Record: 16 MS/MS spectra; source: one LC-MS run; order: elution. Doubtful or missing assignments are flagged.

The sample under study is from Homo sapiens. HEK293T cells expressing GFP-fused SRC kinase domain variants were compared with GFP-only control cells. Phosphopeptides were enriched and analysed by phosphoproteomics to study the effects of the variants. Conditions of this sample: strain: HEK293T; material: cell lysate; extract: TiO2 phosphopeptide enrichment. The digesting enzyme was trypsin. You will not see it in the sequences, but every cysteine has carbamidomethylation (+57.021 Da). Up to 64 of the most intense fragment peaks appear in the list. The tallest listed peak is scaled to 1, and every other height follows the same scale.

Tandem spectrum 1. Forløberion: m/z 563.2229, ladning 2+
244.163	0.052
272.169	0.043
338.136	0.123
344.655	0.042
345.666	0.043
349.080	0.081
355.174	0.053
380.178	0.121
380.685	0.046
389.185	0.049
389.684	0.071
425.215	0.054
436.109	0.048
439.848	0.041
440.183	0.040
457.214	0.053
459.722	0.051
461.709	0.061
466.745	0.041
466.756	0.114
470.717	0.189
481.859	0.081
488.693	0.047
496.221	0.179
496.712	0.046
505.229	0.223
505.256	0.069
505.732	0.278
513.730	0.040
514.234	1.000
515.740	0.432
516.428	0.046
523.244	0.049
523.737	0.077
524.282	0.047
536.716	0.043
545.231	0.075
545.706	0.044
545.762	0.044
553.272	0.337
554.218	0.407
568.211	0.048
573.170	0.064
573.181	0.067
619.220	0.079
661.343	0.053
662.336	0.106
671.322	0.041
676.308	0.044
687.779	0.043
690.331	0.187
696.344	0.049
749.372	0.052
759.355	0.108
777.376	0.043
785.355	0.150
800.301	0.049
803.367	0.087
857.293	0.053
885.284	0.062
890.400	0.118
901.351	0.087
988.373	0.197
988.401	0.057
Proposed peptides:
1) HSTVQHSYS(ph)	85%
2) HSTVQHS(ph)YS	10%
Localization is not certain.
Annotated peaks, assuming the first: 349.080 (y2), 436.109 (y3), 573.170 (y4), 800.301 (y6), 901.351 (y7), 988.373 (y8), 425.215 (b4), 553.272 (b5), 690.331 (b6), 345.666 (b6(2+)), 777.376 (b7), 389.185 (b7(2+)), 470.717 (b8(2+)), 338.136 (y3-H3PO4), 803.367 (y7-H3PO4), 890.400 (y8-H3PO4), 759.355 (b7-H2O), 380.178 (b7-H2O(2+)), 461.709 (b8-H2O(2+)), 662.336 (a6), 749.372 (a7), 514.234 (parent-H3PO4(2+)), 554.218 (parent-H2O(2+))

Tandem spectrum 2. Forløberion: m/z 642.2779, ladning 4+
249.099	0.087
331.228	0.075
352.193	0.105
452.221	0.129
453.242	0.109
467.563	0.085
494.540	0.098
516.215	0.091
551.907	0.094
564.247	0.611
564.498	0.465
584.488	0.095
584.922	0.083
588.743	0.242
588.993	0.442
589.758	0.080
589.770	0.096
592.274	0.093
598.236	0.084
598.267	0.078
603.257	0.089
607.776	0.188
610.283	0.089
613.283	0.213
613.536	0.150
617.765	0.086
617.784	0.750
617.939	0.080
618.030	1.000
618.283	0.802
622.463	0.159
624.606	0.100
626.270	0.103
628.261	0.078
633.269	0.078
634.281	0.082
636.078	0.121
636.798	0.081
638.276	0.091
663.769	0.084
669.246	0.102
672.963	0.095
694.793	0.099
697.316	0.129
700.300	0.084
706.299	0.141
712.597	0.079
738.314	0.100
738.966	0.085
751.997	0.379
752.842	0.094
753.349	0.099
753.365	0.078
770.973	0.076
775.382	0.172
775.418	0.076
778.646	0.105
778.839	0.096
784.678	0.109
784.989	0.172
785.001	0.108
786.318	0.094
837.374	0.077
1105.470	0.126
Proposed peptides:
1) TLHTEDTDHQHTAS(ph)HGEEEALK	65%
2) TLHTEDTDHQHT(ph)ASHGEEEALK	20%
Localization is not certain.
Annotated peaks, assuming the first: 331.228 (y3), 775.382 (y7), 626.270 (y11(2+)), 694.793 (y12(2+)), 551.907 (y14(3+)), 738.966 (y19(3+)), 588.743 (y20(4+)), 352.193 (b3), 453.242 (b4), 697.316 (b6), 589.758 (b10(2+)), 617.765 (y11-NH3(2+)), 700.300 (b12-NH3(2+)), 778.839 (b14-H3PO4(2+)), 617.784 (parent-H3PO4(4+)), 588.993 (y20(4+) isotope), 618.030 (parent-H3PO4(4+) isotope), 618.283 (parent-H3PO4(4+) 2nd isotope)

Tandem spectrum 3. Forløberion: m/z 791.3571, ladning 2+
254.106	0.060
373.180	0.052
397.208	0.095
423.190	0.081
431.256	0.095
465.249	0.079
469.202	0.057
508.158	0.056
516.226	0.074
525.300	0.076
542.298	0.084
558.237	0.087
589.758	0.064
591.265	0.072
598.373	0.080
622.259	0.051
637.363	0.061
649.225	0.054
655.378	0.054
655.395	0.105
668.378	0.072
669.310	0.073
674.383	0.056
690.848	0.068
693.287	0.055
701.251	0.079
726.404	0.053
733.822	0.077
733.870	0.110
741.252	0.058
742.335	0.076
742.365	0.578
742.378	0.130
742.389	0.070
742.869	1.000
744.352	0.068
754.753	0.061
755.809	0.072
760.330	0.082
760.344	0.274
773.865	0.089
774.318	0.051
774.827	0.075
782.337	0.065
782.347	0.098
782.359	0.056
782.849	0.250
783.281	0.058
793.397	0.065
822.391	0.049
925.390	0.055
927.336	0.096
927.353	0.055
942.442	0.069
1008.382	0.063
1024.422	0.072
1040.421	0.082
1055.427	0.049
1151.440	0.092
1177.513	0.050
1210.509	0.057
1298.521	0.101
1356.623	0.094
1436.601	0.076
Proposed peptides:
1) GKVEQLS(ph)PEEEEK	90%
Annotated peaks: 760.330 (y6), 927.336 (y7), 1040.421 (y8), 542.298 (b5), 655.378 (b6), 822.391 (b7), 1177.513 (b10), 516.226 (y4-H2O), 742.335 (y6-H2O), 942.442 (y8-H3PO4), 1151.440 (y9-NH3), 397.208 (b4-NH3), 637.363 (b6-H2O), 669.310 (b12-H3PO4(2+)), 742.365 (parent-H3PO4(2+)), 782.347 (parent-H2O(2+)), 782.849 (parent-NH3(2+)), 742.869 (parent-H3PO4(2+) isotope)

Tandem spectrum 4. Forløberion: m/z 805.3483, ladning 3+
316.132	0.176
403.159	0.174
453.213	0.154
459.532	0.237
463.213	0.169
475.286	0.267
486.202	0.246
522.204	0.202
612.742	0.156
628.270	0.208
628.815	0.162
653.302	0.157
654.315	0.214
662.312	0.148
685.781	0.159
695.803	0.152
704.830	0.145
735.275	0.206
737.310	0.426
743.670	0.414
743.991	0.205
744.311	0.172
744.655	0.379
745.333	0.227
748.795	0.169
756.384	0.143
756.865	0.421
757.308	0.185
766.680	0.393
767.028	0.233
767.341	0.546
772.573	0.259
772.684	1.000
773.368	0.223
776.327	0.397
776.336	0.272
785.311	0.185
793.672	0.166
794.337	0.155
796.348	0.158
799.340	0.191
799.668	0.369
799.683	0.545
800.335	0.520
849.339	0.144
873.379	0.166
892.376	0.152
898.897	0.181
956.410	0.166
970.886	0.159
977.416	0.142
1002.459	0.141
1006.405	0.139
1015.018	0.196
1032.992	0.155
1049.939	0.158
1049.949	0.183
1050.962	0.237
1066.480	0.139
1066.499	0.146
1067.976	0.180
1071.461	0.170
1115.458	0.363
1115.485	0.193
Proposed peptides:
1) SPMSTNSSVHTGS(ph)DVEQDAEKK	40%
2) SPMSTNSS(ph)VHTGSDVEQDAEKK	20%
3) SPMSTNS(ph)SVHTGSDVEQDAEKK	15%
4) SPMSTNSSVHT(ph)GSDVEQDAEKK	10%
Localization is not certain.
Annotated peaks, assuming the first: 475.286 (y4), 898.897 (y16(2+)), 1049.949 (y19(2+)), 1115.458 (y20(2+)), 776.336 (y21(3+)), 316.132 (b3), 403.159 (b4), 1066.480 (y20-H3PO4(2+)), 486.202 (b5-H2O), 873.379 (b9-H2O), 628.270 (b13-H3PO4(2+)), 685.781 (b14-H3PO4(2+)), 772.684 (parent-H3PO4(3+)), 799.340 (parent-H2O(3+)), 799.668 (parent-NH3(3+))

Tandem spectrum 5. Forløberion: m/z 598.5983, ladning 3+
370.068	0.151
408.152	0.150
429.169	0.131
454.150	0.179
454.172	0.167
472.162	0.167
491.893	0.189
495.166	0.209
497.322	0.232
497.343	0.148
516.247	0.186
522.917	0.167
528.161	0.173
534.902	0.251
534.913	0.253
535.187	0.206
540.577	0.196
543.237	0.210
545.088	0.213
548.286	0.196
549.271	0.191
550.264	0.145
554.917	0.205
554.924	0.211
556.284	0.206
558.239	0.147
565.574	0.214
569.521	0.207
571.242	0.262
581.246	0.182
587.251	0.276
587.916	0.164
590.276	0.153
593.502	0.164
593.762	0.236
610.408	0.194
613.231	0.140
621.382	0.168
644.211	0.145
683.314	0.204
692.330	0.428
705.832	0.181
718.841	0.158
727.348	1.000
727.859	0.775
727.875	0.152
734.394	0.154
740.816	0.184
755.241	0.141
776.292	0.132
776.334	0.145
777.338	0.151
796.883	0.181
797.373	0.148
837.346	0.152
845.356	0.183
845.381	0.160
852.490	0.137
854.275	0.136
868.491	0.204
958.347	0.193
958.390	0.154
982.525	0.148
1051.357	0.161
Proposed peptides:
1) NQAS(ph)DSENEELPKPR	70%
2) NQASDS(ph)ENEELPKPR	25%
Localization is not certain.
Annotated peaks, assuming the first: 497.322 (y4), 610.408 (y5), 868.491 (y7), 982.525 (y8), 556.284 (y9(2+)), 740.816 (y12(2+)), 776.334 (y13(2+)), 727.348 (y13-H3PO4(2+))

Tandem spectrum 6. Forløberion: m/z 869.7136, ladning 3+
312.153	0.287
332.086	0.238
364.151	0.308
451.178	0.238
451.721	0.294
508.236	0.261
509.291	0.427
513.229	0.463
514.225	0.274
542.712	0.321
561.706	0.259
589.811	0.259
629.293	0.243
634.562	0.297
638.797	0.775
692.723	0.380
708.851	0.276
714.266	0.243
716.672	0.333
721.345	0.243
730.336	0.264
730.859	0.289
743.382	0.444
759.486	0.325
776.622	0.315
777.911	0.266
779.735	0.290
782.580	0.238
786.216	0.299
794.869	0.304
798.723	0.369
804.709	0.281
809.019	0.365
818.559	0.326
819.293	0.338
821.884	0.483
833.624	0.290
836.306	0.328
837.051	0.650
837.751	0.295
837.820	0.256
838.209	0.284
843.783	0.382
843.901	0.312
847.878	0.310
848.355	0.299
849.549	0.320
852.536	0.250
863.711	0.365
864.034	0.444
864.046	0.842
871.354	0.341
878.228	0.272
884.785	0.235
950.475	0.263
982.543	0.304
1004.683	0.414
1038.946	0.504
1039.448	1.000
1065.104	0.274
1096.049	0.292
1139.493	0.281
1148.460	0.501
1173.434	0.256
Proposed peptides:
1) DTLSNPQSPQPSPY(ph)NS(ph)PKPQHK	35%
2) DTLSNPQS(ph)PQPSPYNS(ph)PKPQHK	15%
3) DTLSNPQSPQPS(ph)PYNS(ph)PKPQHK	15%
4) DTLSNPQS(ph)PQPS(ph)PYNSPKPQHK	10%
Localization is not certain.
Annotated peaks, assuming the first: 509.291 (y4), 508.236 (y8(2+)), 1038.946 (y17(2+)), 1139.493 (y19(2+)), 629.293 (y10-H3PO4(2+)), 721.345 (y12-H3PO4(2+)), 312.153 (b3-H2O), 513.229 (b5-H2O), 837.051 (parent-H3PO4(3+)), 863.711 (parent-H2O(3+)), 864.034 (parent-NH3(3+)), 864.046 (parent-H2O(3+) isotope), 1039.448 (y17(2+) isotope)

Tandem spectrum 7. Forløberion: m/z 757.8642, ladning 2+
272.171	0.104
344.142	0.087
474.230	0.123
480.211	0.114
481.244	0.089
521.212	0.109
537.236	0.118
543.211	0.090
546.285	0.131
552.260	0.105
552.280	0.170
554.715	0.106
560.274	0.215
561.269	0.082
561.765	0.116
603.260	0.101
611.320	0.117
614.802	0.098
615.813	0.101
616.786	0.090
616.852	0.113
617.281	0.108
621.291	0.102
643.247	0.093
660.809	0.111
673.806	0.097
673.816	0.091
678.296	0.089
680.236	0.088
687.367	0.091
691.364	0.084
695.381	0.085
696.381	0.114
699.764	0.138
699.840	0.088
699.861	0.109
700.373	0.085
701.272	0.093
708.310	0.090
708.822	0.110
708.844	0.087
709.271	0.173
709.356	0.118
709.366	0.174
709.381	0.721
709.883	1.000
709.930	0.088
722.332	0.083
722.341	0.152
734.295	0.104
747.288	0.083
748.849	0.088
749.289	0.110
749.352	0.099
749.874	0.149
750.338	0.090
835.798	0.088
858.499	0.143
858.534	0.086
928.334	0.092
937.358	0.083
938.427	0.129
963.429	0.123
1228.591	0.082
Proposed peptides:
1) APNPTATS(ph)PPASAPR	70%
2) APNPTAT(ph)SPPASAPR	15%
Localization is not certain.
Annotated peaks, assuming the first: 272.171 (y2), 695.381 (y7), 963.429 (y9), 616.786 (y12(2+)), 673.806 (y13(2+)), 722.332 (y14(2+)), 481.244 (b5), 552.280 (b6), 722.341 (b8-H3PO4), 748.849 (parent-H2O(2+)), 749.352 (parent-H2O(2+) isotope)

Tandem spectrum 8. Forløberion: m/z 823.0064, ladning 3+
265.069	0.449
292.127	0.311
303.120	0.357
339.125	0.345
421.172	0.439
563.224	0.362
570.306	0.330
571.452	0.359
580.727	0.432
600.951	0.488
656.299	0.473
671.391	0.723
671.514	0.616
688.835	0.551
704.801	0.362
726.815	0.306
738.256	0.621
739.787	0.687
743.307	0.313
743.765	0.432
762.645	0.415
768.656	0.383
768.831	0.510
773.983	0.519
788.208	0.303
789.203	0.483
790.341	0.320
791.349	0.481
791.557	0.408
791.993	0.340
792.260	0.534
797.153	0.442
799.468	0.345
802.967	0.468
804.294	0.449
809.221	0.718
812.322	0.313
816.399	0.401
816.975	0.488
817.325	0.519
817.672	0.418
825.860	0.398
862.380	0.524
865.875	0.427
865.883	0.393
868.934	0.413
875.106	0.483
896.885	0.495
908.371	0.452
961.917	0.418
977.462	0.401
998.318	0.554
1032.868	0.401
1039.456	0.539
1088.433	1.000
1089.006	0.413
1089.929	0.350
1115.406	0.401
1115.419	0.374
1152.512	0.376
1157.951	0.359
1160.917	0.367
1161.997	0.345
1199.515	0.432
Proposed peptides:
1) YQEDSDPERS(ph)DYEEQQLQK	35%
2) YQEDSDPERSDY(ph)EEQQLQK	20%
Localization is not certain.
Annotated peaks, assuming the first: 1088.433 (y17(2+)), 292.127 (b2), 421.172 (b3), 738.256 (b6), 816.399 (y13-H3PO4(2+)), 1039.456 (y17-H3PO4(2+)), 790.341 (parent-H3PO4(3+)), 817.325 (parent-NH3(3+))

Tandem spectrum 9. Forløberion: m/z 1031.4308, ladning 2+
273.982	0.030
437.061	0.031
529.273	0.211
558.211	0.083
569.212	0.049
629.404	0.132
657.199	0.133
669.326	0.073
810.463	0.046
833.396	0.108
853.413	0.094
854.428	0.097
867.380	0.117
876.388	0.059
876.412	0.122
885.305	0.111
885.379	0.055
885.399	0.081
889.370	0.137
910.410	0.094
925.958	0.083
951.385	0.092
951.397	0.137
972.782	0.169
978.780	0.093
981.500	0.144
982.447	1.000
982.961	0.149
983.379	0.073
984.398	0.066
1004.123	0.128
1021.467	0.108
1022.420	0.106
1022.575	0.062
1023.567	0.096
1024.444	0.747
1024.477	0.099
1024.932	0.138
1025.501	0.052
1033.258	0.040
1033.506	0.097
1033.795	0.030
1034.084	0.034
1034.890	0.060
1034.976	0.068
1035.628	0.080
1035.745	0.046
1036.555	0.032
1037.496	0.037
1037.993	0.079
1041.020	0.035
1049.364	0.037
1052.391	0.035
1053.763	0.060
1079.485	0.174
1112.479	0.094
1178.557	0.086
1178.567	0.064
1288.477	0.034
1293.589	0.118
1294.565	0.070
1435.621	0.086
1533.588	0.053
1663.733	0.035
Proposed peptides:
1) SGSS(ph)QELDVKPSAS(ph)PQER	30%
2) S(ph)GSSQELDVKPSAS(ph)PQER	30%
3) SGS(ph)SQELDVKPSAS(ph)PQER	25%
Localization is not certain.
Annotated peaks, assuming the first: 529.273 (y4), 951.397 (y8), 1079.485 (y9), 1178.557 (y10), 1293.589 (y11), 983.379 (b9), 1533.588 (b14), 669.326 (y6-H3PO4), 853.413 (y8-H3PO4), 981.500 (y9-H3PO4), 910.410 (y16-H3PO4(2+)), 558.211 (b6-H3PO4), 885.399 (b9-H3PO4), 1435.621 (b14-H3PO4), 982.447 (parent-H3PO4(2+)), 1022.420 (parent-H2O(2+))

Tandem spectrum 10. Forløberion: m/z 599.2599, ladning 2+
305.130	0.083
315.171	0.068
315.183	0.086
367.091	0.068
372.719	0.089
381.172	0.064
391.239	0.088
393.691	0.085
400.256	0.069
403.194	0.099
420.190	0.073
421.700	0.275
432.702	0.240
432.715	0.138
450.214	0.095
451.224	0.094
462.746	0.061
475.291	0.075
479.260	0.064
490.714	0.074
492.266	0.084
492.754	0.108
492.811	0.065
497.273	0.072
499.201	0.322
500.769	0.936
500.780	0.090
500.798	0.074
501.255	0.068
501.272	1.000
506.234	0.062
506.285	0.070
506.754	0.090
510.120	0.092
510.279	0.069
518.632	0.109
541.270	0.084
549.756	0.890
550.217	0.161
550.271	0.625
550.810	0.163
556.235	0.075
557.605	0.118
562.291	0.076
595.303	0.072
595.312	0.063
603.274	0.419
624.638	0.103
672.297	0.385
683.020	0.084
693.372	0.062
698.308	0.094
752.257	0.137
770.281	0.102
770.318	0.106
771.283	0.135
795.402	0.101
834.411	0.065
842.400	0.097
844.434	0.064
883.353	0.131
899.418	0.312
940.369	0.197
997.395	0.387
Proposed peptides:
1) SLGGIS(ph)PSEDR	99%
Annotated peaks: 603.274 (y5), 770.281 (y6), 883.353 (y7), 940.369 (y8), 997.395 (y9), 499.201 (y9(2+)), 315.171 (b4), 672.297 (y6-H3PO4), 752.257 (y6-H2O), 842.400 (y8-H3PO4), 421.700 (y8-H3PO4(2+)), 899.418 (y9-H3PO4), 450.214 (y9-H3PO4(2+)), 506.754 (y10-H3PO4(2+)), 497.273 (b6-H3PO4), 550.271 (parent-H3PO4(2+))

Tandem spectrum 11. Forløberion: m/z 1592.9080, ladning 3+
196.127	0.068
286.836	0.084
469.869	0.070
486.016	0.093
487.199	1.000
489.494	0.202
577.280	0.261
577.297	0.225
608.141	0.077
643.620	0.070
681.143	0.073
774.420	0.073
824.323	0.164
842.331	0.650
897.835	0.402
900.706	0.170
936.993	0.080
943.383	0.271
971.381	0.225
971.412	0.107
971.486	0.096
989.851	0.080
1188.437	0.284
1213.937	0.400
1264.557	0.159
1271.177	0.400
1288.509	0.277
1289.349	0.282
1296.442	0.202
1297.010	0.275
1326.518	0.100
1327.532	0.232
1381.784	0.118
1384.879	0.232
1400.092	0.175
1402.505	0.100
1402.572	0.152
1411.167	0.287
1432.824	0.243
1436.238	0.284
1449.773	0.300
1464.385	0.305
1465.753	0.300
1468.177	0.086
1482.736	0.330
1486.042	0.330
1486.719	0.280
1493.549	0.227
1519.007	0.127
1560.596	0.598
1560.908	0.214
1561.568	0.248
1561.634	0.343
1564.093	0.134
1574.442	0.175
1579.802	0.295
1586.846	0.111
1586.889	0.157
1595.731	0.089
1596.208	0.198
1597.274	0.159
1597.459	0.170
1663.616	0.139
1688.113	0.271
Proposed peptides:
1) VEEEPEEEPEET(ph)AEDTTEDTEQDEDEEMDVGT(ph)DEEEETAK	10%
2) VEEEPEEEPEETAEDT(ph)TEDTEQDEDEEMDVGT(ph)DEEEETAK	10%
3) VEEEPEEEPEETAEDTT(ph)EDTEQDEDEEMDVGT(ph)DEEEETAK	10%
4) VEEEPEEEPEET(ph)AEDTTEDTEQDEDEEMDVGTDEEEET(ph)AK	5%
Localization is not certain.
Annotated peaks, assuming the first: 577.280 (y5), 1188.437 (y10), 1402.505 (y12), 487.199 (b4), 842.331 (b7), 971.381 (b8), 1326.518 (b11), 824.323 (b7-H2O), 943.383 (a8), 1586.889 (parent-H2O(3+))

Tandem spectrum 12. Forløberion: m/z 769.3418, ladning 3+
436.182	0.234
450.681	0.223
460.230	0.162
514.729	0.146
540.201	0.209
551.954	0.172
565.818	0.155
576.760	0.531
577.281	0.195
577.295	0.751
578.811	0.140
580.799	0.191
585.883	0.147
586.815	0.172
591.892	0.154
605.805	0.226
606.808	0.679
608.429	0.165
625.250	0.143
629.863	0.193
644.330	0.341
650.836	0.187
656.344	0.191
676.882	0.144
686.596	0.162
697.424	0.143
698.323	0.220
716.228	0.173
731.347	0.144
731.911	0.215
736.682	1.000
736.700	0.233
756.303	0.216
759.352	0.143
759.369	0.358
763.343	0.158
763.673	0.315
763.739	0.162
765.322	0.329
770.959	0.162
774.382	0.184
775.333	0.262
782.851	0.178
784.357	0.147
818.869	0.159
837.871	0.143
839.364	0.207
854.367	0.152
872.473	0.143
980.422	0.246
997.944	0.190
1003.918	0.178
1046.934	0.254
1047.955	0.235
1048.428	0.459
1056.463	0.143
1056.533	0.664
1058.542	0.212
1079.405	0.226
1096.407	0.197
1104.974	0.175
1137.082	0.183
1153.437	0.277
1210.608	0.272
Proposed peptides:
1) (pyro)-QLS(ph)HDHESVGPPSLDAQPNSK	60%
2) (pyro)-QLSHDHES(ph)VGPPSLDAQPNSK	30%
Localization is not certain.
Annotated peaks, assuming the first: 644.330 (y6), 759.369 (y7), 1056.533 (y10), 577.295 (y11(2+)), 1210.608 (y12), 605.805 (y12(2+)), 1096.407 (b9), 1153.437 (b10), 540.201 (b9-NH3(2+)), 576.760 (b11-H3PO4(2+)), 765.322 (b14-H2O(2+)), 782.851 (b15-H3PO4(2+)), 736.682 (parent-H3PO4(3+)), 763.343 (parent-H2O(3+)), 763.673 (parent-NH3(3+))

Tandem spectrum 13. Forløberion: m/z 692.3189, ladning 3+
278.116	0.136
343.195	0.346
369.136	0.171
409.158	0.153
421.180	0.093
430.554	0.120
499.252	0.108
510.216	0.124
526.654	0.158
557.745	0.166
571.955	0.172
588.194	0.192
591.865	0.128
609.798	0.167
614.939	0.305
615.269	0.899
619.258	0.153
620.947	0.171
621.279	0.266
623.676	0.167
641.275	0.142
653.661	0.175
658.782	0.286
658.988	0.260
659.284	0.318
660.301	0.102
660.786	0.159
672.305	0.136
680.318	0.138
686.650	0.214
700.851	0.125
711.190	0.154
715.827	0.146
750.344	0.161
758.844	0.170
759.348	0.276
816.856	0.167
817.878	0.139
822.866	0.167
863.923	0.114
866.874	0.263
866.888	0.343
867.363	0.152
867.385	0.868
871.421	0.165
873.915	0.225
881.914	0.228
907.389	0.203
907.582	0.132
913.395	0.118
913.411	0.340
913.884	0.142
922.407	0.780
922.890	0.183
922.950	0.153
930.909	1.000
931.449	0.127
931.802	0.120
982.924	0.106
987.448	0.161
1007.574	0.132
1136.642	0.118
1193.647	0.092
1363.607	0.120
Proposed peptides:
1) TLQTDSIDSFETQRT(ph)PR	60%
2) TLQTDSIDS(ph)FETQRTPR	15%
3) TLQTDSIDSFET(ph)QRTPR	10%
Localization is not certain.
Annotated peaks, assuming the first: 557.745 (y8(2+)), 658.782 (y10(2+)), 758.844 (y12(2+)), 866.874 (y14(2+)), 930.909 (y15(2+)), 987.448 (y16(2+)), 343.195 (b3), 609.798 (y10-H3PO4(2+)), 817.878 (y14-H3PO4(2+)), 881.914 (y15-H3PO4(2+)), 922.407 (y15-NH3(2+)), 686.650 (parent-NH3(3+)), 659.284 (y10(2+) isotope), 759.348 (y12(2+) isotope)

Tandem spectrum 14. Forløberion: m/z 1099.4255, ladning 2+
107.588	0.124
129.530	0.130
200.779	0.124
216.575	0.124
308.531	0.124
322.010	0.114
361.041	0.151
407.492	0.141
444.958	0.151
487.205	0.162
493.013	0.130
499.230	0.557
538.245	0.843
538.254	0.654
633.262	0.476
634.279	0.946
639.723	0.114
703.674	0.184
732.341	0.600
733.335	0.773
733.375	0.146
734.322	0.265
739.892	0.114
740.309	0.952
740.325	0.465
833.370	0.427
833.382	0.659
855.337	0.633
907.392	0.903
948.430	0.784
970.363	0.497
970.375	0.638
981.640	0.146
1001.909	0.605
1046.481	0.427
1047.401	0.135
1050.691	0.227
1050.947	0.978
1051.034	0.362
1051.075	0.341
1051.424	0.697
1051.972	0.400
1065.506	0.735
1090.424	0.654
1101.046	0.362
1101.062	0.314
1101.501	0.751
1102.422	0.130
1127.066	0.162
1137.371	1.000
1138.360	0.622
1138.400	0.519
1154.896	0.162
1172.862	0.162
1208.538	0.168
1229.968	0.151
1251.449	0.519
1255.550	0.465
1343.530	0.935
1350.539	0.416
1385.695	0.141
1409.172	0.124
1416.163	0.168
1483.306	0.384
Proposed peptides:
1) TSAAACAVT(ph)DLSDDSDFDEK	60%
2) TSAAACAVTDLS(ph)DDSDFDEK	20%
3) T(ph)SAAACAVTDLSDDSDFDEK	5%
Localization is not certain.
Annotated peaks, assuming the first: 538.254 (y4), 740.309 (y6), 855.337 (y7), 970.363 (y8), 633.262 (b7), 732.341 (b8), 1343.530 (b13), 734.322 (y13-H3PO4(2+)), 1090.424 (parent-H2O(2+))

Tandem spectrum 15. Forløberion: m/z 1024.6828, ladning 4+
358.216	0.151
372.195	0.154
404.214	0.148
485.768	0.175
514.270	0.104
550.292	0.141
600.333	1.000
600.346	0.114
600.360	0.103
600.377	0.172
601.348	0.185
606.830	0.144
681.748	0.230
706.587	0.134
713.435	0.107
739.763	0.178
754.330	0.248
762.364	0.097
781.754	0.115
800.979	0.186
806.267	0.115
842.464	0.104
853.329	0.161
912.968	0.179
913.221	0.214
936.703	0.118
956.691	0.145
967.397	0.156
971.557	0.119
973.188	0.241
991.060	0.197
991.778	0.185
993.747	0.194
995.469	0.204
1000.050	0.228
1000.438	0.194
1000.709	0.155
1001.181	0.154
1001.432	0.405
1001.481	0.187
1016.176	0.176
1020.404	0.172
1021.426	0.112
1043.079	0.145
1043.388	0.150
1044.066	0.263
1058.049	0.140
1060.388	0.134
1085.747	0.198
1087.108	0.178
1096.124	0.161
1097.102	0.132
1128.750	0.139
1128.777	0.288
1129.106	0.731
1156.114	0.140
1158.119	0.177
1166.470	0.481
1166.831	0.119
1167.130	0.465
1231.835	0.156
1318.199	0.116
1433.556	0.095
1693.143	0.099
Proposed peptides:
1) LKNGFPHPEPDCNPS(ph)EAASEES(ph)NSEIEQEIPVEQK	15%
2) LKNGFPHPEPDCNPS(ph)EAAS(ph)EESNSEIEQEIPVEQK	15%
3) LKNGFPHPEPDCNPS(ph)EAASEESNS(ph)EIEQEIPVEQK	15%
Localization is not certain.
Annotated peaks, assuming the first: 404.214 (y3), 600.333 (y5), 842.464 (y7), 485.768 (y8(2+)), 550.292 (y9(2+)), 606.830 (y10(2+)), 1021.426 (b18(2+)), 1433.556 (b25-H2O(2+))

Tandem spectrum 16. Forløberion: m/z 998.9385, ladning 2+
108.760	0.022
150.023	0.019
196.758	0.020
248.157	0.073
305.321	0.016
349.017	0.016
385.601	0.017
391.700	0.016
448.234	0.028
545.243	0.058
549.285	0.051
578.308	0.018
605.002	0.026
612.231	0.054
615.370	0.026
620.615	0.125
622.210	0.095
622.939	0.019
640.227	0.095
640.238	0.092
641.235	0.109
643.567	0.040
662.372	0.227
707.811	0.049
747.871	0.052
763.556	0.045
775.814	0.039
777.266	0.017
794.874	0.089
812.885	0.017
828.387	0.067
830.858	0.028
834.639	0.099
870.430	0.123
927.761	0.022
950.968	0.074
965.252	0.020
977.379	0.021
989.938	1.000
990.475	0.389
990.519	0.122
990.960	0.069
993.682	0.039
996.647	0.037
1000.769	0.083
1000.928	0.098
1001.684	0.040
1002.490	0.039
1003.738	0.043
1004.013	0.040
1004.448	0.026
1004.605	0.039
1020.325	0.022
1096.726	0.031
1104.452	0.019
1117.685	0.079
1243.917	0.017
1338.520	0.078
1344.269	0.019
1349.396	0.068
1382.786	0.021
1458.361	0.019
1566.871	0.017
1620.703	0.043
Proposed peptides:
1) EEDEHPY(ph)ELLLTAETK	90%
Annotated peaks: 248.157 (y2), 448.234 (y4), 549.285 (y5), 662.372 (y6), 747.871 (y12(2+)), 640.227 (b5), 1620.703 (b13), 622.210 (b5-H2O), 989.938 (parent-H2O(2+))